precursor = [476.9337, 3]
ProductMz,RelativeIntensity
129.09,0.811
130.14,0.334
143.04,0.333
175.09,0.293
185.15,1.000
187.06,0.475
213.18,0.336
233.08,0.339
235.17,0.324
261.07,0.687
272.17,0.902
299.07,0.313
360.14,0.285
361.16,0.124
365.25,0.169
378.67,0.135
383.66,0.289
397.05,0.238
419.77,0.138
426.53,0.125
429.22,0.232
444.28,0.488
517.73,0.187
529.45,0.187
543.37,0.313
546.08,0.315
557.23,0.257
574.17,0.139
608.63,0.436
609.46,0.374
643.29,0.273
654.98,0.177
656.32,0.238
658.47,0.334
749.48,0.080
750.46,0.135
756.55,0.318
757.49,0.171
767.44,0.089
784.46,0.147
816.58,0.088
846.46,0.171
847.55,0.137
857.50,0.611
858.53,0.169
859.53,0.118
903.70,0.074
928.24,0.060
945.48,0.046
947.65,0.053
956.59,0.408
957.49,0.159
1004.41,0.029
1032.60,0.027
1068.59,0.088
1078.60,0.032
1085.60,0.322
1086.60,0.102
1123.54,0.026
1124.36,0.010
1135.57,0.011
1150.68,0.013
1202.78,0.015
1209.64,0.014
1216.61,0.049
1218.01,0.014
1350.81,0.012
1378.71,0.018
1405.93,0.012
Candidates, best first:
* IVMEVTLNKEPR (0.99)
Mods: none | Mass error: -1.0 ppm | Bonds covered: 10 of 11 | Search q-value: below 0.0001 | From protein: PDZ domain-containing protein 2 (Pdzd2, E9Q1M1) | Taxon: Mus musculus | Neutral mass: 1427.779 Da | Order taken from the database: K9-E10
Interpreted peaks: 175.09 = y1 +R | 272.17 = y2 +P | 529.45 = y4 +KE | 643.29 = y5 +N | 756.55 = y6 +L | 378.67 = y6^2+ | 857.50 = y7 +T | 429.22 = y7^2+ | 956.59 = y8 +V | 1085.60 = y9 +E | 543.37 = y9^2+ | 1216.61 = y10 +M | 608.63 = y10^2+ | 658.47 = y11^2+ +V | 213.18 = b2 +IV | 1068.59 = y9-NH3 | 185.15 = a2 | 757.49 = y6 isotope | 858.53 = y7 isotope | 957.49 = y8 isotope | 1086.60 = y9 isotope

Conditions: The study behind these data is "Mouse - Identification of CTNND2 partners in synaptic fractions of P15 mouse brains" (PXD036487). Source species: Mus musculus. The sample: strain: Swiss; material: brain synaptic membrane fraction; time: postnatal day 15. The digesting enzyme was trypsin. Peptides were fragmented with HCD and the spectra were recorded on Orbitrap Fusion. MS2 resolution: low (0.5 m/z tolerance).